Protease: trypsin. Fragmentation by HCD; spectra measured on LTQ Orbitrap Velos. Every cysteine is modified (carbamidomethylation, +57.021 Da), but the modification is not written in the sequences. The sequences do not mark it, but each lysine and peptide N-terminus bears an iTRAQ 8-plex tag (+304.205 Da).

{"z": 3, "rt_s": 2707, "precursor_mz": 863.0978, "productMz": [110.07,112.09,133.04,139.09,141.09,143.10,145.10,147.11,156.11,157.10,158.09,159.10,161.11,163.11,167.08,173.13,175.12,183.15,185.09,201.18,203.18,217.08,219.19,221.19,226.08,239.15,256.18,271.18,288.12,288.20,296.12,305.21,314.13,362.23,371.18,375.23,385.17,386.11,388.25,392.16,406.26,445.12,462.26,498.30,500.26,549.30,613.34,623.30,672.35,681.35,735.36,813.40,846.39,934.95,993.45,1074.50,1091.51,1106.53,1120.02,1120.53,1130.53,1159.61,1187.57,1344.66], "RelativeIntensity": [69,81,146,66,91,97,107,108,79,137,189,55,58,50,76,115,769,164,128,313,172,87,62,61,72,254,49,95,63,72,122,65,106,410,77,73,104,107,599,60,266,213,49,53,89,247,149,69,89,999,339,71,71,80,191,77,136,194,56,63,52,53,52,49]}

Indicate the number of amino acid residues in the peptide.
Residues: 21.

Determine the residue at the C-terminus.
Arginine, written R.

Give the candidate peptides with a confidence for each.
- TPSEASFSDVRLEEGESSSLR | 0.99

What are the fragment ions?
immonium R-17 = 112.09 | internal PS-28 = 157.10 | y1-17 = 158.09 | internal PS-18 = 167.08 | y1 = 175.12 | internal PS = 185.09 | internal SE = 217.08 | internal VR = 256.18 | y2-17 = 271.18 | internal SEA = 288.12 | y2 = 288.20 | internal PSE-18 = 296.12 | whole tag = 305.21 | internal PSE = 314.13 | y3 = 375.23 | internal PSEA = 385.17 | b1 = 406.26 | y4 = 462.26 | internal VRLE = 498.30 | y5 = 549.30 | y11-17^2 = 623.30 | y12-18^2 = 672.35 | y12^2 = 681.35 | y7 = 735.36 | y8-18 = 846.39 | y17^2 = 934.95 | y9 = 993.45 | y20^2 = 1091.51 | y10 = 1106.53

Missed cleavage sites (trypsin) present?
It contains 1, located after R11.

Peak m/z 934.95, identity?
m/z 934.95 is due to y17^2, that is, the last 17 residues (ASFSDVRLEEGESSSLR), charge 2+.